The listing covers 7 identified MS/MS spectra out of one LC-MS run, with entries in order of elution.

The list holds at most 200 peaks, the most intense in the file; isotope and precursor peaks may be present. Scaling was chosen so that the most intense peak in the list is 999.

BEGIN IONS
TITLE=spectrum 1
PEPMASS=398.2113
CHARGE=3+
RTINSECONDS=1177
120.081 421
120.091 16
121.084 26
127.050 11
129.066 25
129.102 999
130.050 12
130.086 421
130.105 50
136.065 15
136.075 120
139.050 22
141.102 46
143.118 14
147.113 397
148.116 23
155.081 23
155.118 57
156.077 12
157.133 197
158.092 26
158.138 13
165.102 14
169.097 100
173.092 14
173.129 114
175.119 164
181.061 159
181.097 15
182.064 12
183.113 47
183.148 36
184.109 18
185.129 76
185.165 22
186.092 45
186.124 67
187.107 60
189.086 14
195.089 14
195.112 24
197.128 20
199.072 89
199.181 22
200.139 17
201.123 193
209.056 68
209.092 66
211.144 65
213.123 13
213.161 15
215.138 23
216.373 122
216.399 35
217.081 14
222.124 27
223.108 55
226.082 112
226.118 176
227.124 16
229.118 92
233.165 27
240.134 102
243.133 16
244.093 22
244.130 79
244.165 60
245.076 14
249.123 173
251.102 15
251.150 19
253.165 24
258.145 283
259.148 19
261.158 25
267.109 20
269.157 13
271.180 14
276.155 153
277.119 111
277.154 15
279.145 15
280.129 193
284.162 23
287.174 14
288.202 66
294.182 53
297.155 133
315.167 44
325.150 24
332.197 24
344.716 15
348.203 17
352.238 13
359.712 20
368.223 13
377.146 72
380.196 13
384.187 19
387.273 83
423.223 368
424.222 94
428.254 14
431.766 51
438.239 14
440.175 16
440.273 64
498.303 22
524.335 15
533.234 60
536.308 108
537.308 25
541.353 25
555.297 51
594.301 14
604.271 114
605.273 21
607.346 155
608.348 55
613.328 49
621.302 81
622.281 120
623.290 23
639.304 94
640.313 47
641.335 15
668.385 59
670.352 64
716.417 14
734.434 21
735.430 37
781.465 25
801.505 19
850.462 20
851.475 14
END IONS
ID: ENVDKAIFEK (prob. 0.99)
Peaks accounted for:
  147.113 y_1
  276.155 y_2
  423.223 y_3
  536.308 y_4
  607.346 y_5
  735.430 y_6
  368.223 y_6^2
  850.462 y_7
  284.162 y_7^3
  244.093 b_2
  129.102 y_1-18
  130.086 y_1-17
  258.145 y_2-18
  359.712 y_6-17^2
  226.082 b_2-18
  325.150 b_3-18
  440.175 b_4-18
  639.304 b_6-18
  315.167 a_3
  332.197 internal-AIF
  120.081 immonium F
  121.084 immonium F+i
  130.105 y_1-18+i
  148.116 y_1+i
  259.148 y_2-18+i
  424.222 y_3+i
  537.308 y_4+i
  608.348 y_5+i
  640.313 b_6-18+i

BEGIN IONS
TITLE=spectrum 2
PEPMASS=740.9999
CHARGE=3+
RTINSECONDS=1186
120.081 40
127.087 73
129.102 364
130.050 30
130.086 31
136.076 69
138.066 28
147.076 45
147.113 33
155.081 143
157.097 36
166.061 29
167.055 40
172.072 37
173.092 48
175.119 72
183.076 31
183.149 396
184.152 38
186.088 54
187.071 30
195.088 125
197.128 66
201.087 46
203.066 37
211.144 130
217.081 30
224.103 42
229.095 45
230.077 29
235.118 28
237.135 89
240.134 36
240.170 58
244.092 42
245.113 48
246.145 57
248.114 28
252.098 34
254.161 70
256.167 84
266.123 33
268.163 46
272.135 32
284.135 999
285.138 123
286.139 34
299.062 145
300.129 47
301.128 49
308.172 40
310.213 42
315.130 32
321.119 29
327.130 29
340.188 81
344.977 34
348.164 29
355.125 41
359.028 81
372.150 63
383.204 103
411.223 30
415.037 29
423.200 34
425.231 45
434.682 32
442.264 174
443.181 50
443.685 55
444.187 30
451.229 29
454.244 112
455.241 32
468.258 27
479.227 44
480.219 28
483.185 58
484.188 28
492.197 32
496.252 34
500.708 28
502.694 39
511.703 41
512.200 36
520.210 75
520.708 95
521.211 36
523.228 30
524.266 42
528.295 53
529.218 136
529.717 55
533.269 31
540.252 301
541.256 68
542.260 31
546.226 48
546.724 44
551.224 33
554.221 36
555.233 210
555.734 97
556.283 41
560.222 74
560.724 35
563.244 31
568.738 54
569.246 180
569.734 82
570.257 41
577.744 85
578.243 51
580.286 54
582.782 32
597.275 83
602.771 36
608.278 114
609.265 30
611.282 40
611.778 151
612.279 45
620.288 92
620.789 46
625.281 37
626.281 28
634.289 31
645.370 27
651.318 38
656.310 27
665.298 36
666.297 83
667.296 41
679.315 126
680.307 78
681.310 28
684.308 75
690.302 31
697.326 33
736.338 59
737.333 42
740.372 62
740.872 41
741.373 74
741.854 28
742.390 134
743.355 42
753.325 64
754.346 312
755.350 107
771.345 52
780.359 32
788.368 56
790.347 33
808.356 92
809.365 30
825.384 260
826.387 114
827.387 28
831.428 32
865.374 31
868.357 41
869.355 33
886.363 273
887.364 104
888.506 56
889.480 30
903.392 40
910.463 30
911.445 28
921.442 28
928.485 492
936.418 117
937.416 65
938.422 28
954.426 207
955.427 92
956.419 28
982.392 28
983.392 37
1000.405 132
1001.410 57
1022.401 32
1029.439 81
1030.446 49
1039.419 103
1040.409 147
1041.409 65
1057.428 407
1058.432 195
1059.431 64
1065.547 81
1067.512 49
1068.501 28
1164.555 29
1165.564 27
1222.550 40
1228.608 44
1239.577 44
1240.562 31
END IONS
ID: PRNGDGSSDNGPIEAGQDAVHGA (prob. 0.98)
Peaks accounted for:
  147.076 y_2
  284.135 y_3
  383.204 y_4
  454.244 y_5
  697.326 y_7
  754.346 y_8
  825.384 y_9
  954.426 y_10
  1067.512 y_11
  1164.555 y_12
  582.782 y_12^2
  254.161 b_2
  540.252 b_5
  597.275 b_6
  684.308 b_7
  771.345 b_8
  886.363 b_9
  443.685 b_9^2
  1000.405 b_10
  500.708 b_10^2
  1057.428 b_11
  529.218 b_11^2
  577.744 b_12^2
  634.289 b_13^2
  266.123 y_3-18
  679.315 y_7-18
  736.338 y_8-18
  808.356 y_9-17
  936.418 y_10-18
  237.135 b_2-17
  523.228 b_5-17
  666.297 b_7-18
  753.325 b_8-18
  868.357 b_9-18
  434.682 b_9-18^2
  982.392 b_10-18
  492.197 b_10-17^2
  1039.419 b_11-18
  1040.409 b_11-17
  520.210 b_11-18^2
  520.708 b_11-17^2
  568.738 b_12-18^2
  625.281 b_13-18^2
  690.302 b_14-17^2
  1029.439 b_21-17^2
  656.310 a_7
  127.087 internal-GP-28
  155.081 internal-GP
  172.072 internal-NG
  173.092 internal-EA-28
  183.076 internal-EA-18
  183.149 internal-PI-28
  186.088 internal-GQ
  187.071 internal-DA
  195.088 internal-HG
  201.087 internal-EA
  203.066 internal-SD
  211.144 internal-PI
  230.077 internal-DN
  244.092 internal-QD
  268.163 internal-GPI
  286.139 internal-DAV
  308.172 internal-AVH
  315.130 internal-QDA
  340.188 internal-PIE
  372.150 internal-AGQD
  411.223 internal-PIEA
  423.200 internal-DAVH
  184.152 internal-PI-28+i
  285.138 y_3+i
  444.187 b_9^2+i
  521.211 b_11-17^2+i
  529.717 b_11^2+i
  541.256 b_5+i
  542.260 b_5+2i
  578.243 b_12^2+i
  667.296 b_7-18+i
  755.350 y_8+i
  809.365 y_9-17+i
  826.387 y_9+i
  827.387 y_9+2i
  869.355 b_9-18+i
  887.364 b_9+i
  937.416 y_10-18+i
  938.422 y_10-18+2i
  955.427 y_10+i
  1001.410 b_10+i
  1041.409 b_11-17+i
  1058.432 b_11+i
  1059.431 b_11+2i
  1165.564 y_12+i

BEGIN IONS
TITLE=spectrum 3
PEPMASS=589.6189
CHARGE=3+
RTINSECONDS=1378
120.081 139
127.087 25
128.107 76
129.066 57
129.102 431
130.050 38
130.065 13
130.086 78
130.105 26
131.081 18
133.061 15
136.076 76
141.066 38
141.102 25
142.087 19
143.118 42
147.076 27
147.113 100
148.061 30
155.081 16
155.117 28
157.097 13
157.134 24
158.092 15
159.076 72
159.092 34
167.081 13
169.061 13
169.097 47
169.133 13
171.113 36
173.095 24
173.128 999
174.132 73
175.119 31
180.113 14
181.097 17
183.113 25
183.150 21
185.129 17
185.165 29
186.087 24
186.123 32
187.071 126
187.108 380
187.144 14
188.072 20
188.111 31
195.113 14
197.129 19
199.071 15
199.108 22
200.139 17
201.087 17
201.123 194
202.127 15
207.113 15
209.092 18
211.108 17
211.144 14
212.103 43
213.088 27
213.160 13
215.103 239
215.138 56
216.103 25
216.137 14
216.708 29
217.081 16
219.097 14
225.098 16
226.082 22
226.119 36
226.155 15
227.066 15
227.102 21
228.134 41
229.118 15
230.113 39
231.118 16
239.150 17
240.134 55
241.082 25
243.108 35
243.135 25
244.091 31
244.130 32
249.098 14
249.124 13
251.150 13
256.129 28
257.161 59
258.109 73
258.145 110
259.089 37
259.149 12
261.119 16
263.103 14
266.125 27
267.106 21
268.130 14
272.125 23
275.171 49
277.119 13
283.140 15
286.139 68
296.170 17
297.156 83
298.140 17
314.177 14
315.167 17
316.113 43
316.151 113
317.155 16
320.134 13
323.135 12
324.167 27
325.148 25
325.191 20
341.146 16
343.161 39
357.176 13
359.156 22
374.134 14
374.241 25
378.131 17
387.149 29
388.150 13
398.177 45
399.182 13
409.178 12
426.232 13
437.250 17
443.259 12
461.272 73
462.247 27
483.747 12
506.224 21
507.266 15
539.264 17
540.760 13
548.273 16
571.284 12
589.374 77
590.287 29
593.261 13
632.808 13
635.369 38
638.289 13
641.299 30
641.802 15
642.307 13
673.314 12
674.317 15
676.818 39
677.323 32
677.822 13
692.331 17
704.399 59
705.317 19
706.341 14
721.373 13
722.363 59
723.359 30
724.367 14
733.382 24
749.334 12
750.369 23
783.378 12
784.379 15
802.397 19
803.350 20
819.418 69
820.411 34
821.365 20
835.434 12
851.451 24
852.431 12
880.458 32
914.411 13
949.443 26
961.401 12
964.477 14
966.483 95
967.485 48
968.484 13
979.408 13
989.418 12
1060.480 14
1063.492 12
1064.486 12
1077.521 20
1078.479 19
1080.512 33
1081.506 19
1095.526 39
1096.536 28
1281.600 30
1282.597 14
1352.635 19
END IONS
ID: TVDVAGEEFDDKSVQK (prob. 0.99)
Peaks accounted for:
  147.113 y_1
  275.171 y_2
  374.241 y_3
  461.272 y_4
  704.399 y_6
  819.418 y_7
  966.483 y_8
  483.747 y_8^2
  1095.526 y_9
  548.273 y_9^2
  1281.600 y_11
  641.299 y_11^2
  1352.635 y_12
  676.818 y_12^2
  201.123 b_2
  316.151 b_3
  129.102 y_1-18
  130.086 y_1-17
  257.161 y_2-18
  258.145 y_2-17
  443.259 y_4-18
  802.397 y_7-17
  1077.521 y_9-18
  539.264 y_9-18^2
  183.113 b_2-18
  298.140 b_3-18
  173.128 a_2
  228.134 internal-VAG
  258.109 internal-AGE
  286.139 internal-DVA
  297.156 internal-SVQ-18
  315.167 internal-SVQ
  316.113 internal-GEE
  343.161 internal-DVAG
  357.176 internal-VAGE
  359.156 internal-DDK
  378.131 internal-FDD
  387.149 internal-AGEE
  506.224 internal-FDDK
  120.081 immonium F
  174.132 a_2+i
  202.127 b_2+i
  259.149 y_2-17+i
  317.155 b_3+i
  388.150 internal-AGEE+i
  641.802 y_11^2+i
  642.307 y_11^2+2i
  677.323 y_12^2+i
  677.822 y_12^2+2i
  967.485 y_8+i
  968.484 y_8+2i
  1096.536 y_9+i
  1282.597 y_11+i

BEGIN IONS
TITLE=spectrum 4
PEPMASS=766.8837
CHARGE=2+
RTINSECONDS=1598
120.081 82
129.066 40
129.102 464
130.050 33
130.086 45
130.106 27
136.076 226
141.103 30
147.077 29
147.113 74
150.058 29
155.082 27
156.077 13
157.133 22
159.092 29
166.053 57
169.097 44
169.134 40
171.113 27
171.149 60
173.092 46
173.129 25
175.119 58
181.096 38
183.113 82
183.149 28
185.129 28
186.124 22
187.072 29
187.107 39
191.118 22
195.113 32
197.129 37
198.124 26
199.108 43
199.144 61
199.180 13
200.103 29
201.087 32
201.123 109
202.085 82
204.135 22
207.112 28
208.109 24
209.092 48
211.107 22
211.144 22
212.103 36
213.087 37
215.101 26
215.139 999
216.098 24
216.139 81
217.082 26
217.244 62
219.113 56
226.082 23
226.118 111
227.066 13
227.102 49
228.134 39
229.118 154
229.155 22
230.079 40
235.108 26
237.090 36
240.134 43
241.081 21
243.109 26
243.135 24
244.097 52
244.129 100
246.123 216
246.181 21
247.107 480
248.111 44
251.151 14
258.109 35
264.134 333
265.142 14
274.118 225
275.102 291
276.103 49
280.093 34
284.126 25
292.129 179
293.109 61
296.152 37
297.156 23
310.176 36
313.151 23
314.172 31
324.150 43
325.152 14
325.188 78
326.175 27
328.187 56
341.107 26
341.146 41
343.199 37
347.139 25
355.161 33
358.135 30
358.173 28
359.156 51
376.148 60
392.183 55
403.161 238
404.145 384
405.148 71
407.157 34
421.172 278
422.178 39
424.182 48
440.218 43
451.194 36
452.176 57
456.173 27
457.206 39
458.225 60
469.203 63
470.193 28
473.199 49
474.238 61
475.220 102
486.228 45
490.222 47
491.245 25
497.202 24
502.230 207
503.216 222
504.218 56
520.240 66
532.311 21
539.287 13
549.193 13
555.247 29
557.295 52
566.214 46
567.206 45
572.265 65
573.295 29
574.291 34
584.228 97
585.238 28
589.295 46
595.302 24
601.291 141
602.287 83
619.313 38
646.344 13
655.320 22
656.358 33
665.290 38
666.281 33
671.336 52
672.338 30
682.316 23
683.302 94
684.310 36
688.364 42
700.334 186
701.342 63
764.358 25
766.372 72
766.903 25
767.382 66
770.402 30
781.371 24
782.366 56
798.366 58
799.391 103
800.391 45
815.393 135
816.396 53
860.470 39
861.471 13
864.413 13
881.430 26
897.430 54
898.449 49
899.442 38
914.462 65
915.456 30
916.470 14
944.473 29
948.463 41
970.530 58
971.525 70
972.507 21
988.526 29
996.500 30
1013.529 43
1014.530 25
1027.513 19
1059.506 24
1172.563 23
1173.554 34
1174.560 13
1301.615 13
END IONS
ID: QYEVVVDKDNQPV (prob. 0.99)
Peaks accounted for:
  215.139 y_2
  343.199 y_3
  572.265 y_5
  815.393 y_7
  914.462 y_8
  1013.529 y_9
  292.129 b_2
  421.172 b_3
  520.240 b_4
  619.313 b_5
  197.129 y_2-18
  325.188 y_3-18
  326.175 y_3-17
  440.218 y_4-17
  555.247 y_5-17
  798.366 y_7-17
  897.430 y_8-17
  996.500 y_9-17
  274.118 b_2-18
  275.102 b_2-17
  403.161 b_3-18
  404.145 b_3-17
  502.230 b_4-18
  503.216 b_4-17
  601.291 b_5-18
  602.287 b_5-17
  944.473 b_8-17
  1059.506 b_9-17
  1172.563 b_10-18
  1173.554 b_10-17
  1301.615 b_11-17
  264.134 a_2
  171.149 internal-VV-28
  187.107 internal-VD-28
  198.124 internal-QP-28
  199.144 internal-VV
  201.123 internal-EV-28
  211.107 internal-EV-18
  215.101 internal-VD
  226.118 internal-QP
  229.118 internal-EV
  230.079 internal-DN
  243.109 internal-NQ
  244.129 internal-DK
  310.176 internal-EVV-18
  314.172 internal-VVD
  328.187 internal-EVV
  358.135 internal-DNQ
  358.173 internal-KDN
  359.156 internal-DKD
  392.183 internal-YEV
  458.225 internal-VDKD
  473.199 internal-DKDN
  486.228 internal-KDNQ
  136.076 immonium Y
  276.103 b_2-17+i
  405.148 b_3-17+i
  422.178 b_3+i
  504.218 b_4-17+i
  816.396 y_7+i
  1014.530 y_9+i
  1174.560 b_10-17+i

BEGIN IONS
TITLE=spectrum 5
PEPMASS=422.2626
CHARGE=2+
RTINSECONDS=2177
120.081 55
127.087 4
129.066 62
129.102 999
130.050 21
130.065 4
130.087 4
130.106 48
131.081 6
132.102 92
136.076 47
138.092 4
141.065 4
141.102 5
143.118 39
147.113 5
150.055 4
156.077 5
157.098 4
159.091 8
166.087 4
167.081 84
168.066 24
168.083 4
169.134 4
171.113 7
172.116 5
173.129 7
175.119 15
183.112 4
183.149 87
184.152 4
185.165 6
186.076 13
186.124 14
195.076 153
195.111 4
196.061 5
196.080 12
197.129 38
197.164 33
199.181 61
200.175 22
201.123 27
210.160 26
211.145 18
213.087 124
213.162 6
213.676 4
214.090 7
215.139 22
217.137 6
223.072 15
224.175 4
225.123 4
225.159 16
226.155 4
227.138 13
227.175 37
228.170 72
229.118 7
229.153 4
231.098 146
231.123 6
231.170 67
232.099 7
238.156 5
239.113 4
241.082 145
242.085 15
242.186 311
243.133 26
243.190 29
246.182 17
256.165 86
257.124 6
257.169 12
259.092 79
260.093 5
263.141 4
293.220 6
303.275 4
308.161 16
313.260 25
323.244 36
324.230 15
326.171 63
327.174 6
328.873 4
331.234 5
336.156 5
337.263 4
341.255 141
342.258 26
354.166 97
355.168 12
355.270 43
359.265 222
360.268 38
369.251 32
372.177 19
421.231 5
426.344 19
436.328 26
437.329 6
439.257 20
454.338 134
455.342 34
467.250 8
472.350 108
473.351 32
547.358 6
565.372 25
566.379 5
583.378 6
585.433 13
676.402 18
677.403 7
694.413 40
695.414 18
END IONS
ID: EEILKVL (prob. 0.99)
Peaks accounted for:
  132.102 y_1
  231.170 y_2
  359.265 y_3
  472.350 y_4
  585.433 y_5
  293.220 y_5^2
  259.092 b_2
  372.177 b_3
  213.162 y_2-18
  341.255 y_3-18
  454.338 y_4-18
  241.082 b_2-18
  354.166 b_3-18
  467.250 b_4-18
  694.413 b_6-18
  231.098 a_2
  355.270 internal-ILK
  232.099 a_2+i
  242.085 b_2-18+i
  260.093 b_2+i
  342.258 y_3-18+i
  355.168 b_3-18+i
  360.268 y_3+i
  455.342 y_4-18+i
  473.351 y_4+i
  695.414 b_6-18+i

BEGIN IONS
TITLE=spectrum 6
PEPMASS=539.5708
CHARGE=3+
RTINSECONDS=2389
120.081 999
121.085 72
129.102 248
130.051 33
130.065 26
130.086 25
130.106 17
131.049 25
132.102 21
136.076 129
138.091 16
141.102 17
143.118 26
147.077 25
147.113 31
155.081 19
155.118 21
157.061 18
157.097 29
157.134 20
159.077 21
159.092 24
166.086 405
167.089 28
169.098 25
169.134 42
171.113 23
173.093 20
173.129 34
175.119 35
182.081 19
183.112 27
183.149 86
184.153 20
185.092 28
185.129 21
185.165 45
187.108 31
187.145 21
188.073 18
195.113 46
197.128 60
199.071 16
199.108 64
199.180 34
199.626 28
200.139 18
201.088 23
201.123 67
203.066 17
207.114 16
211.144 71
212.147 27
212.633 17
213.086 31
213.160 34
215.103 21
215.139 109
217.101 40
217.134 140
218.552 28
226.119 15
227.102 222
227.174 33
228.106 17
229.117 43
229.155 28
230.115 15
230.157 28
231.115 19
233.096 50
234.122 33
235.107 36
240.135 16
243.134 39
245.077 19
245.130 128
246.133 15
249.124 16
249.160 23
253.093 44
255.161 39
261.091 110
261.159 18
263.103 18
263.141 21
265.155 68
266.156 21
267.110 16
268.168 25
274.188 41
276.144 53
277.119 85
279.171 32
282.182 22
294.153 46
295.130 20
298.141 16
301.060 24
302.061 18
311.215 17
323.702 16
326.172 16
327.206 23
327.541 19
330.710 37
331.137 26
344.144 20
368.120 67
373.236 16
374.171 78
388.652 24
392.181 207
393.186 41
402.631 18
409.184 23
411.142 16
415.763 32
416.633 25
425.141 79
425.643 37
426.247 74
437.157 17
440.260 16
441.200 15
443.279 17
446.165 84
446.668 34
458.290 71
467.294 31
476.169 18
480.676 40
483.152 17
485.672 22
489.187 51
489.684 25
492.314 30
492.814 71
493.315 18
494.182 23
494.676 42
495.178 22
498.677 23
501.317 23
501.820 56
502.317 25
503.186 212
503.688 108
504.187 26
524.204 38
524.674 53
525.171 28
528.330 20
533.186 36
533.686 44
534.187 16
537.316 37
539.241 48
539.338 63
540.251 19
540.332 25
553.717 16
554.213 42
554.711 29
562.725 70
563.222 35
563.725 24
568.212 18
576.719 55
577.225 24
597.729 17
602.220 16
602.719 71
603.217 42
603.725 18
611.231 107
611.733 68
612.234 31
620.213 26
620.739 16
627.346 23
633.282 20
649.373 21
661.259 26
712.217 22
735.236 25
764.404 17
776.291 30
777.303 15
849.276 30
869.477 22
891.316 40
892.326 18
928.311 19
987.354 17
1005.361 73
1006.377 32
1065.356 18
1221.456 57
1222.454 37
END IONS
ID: GVHDDHDDNFSIVF (prob. 0.99)
Peaks accounted for:
  166.086 y_1
  265.155 y_2
  157.097 b_2
  294.153 b_3
  409.184 b_4
  524.204 b_5
  661.259 b_6
  331.137 b_6^2
  776.291 b_7
  388.652 b_7^2
  891.316 b_8
  446.165 b_8^2
  1005.361 b_9
  503.186 b_9^2
  576.719 b_10^2
  276.144 b_3-18
  437.157 b_8-18^2
  987.354 b_9-18
  494.182 b_9-18^2
  494.676 b_9-17^2
  568.212 b_10-17^2
  1221.456 b_11-18
  611.231 b_11-18^2
  129.102 a_2
  368.120 internal-HDD
  120.081 immonium F
  121.085 immonium F+i
  167.089 y_1+i
  266.156 y_2+i
  446.668 b_8^2+i
  495.178 b_9-17^2+i
  503.688 b_9^2+i
  504.187 b_9^2+2i
  577.225 b_10^2+i
  611.733 b_11-18^2+i
  612.234 b_11-18^2+2i
  892.326 b_8+i
  1222.454 b_11-18+i

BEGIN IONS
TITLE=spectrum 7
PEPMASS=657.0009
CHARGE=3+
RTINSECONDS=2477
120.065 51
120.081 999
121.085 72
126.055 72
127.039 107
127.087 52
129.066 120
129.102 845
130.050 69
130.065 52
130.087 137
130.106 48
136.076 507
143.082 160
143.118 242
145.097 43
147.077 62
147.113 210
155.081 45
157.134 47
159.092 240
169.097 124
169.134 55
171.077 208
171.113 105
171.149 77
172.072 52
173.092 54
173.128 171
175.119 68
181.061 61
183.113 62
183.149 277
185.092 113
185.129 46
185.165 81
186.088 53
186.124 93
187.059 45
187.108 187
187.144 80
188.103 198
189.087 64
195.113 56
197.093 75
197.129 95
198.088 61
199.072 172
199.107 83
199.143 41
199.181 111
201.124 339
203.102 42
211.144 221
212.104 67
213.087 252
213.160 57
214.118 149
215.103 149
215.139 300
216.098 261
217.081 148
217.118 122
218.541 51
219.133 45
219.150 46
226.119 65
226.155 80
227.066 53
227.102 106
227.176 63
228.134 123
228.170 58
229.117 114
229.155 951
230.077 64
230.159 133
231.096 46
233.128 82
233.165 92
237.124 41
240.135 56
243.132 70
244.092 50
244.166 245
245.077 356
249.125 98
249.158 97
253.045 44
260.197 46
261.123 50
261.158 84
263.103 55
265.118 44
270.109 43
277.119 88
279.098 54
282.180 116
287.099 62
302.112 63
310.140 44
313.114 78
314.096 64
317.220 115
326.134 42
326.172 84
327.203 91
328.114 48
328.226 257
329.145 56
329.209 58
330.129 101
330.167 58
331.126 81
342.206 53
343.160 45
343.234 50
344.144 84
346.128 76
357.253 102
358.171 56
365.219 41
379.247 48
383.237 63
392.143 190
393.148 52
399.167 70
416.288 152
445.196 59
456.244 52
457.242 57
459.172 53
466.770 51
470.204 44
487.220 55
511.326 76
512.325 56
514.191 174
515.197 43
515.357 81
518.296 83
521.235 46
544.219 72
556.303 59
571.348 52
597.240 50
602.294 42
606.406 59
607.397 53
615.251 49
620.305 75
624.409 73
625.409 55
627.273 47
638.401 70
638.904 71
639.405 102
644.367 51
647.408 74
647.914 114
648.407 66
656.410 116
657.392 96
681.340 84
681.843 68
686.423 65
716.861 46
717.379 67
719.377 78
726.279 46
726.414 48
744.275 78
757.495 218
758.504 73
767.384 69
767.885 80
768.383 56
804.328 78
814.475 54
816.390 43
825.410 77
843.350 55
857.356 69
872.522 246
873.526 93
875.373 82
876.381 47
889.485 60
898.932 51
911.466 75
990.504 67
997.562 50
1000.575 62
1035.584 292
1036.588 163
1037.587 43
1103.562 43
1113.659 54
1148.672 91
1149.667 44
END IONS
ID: NTDVDEFLYDGGKVVGIK (prob. 0.99)
Peaks accounted for:
  147.113 y_1
  260.197 y_2
  317.220 y_3
  416.288 y_4
  515.357 y_5
  757.495 y_8
  379.247 y_8^2
  872.522 y_9
  1035.584 y_10
  518.296 y_10^2
  1148.672 y_11
  216.098 b_2
  331.126 b_3
  129.102 y_1-18
  130.087 y_1-17
  198.088 b_2-18
  199.072 b_2-17
  313.114 b_3-18
  314.096 b_3-17
  188.103 a_2
  230.077 internal-DGG
  326.134 internal-VDE-18
  330.129 internal-DVD
  344.144 internal-VDE
  358.171 internal-DGGK
  392.143 internal-DEF
  459.172 internal-DVDE
  120.081 immonium F
  136.076 immonium Y
  121.085 immonium F+i
  393.148 internal-DEF+i
  758.504 y_8+i
  873.526 y_9+i
  1036.588 y_10+i
  1037.587 y_10+2i
  1149.667 y_11+i

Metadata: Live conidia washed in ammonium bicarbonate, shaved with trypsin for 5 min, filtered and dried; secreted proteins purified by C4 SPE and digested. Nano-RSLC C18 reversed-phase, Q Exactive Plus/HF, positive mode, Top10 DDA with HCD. Enzyme: trypsin.